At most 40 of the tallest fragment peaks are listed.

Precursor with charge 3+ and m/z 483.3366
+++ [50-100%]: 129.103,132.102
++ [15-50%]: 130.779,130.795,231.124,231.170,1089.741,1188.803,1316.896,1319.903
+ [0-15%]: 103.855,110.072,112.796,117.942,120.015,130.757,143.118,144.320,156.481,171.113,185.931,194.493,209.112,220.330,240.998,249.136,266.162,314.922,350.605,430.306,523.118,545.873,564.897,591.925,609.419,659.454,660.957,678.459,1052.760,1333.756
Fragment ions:
y1: 132.102
y2: 231.170
y10++: 591.925
y11: 1319.903
b2: 266.162
b5: 678.459
b10++: 609.419
b11: 1316.896
b2-NH3: 249.136
b9-H2O++: 564.897
Imm-H: 110.072
Call: KHKRKKVKLAVL
Estimated probability: 90%
Elemental formula: C67H126N22O13
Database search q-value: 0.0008
Organism: Homo sapiens
Residues whose order the peaks leave open: K3-K5, K6-A10

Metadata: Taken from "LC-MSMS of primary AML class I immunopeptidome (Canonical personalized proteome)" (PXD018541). Taxon: Homo sapiens. Conditions of this sample: material: leukemic blasts; clinical group: acute myeloid leukemia; extract: MHC class I peptides. Enzyme: none (no digestion step). Tandem mass spectra were obtained on Q Exactive HF.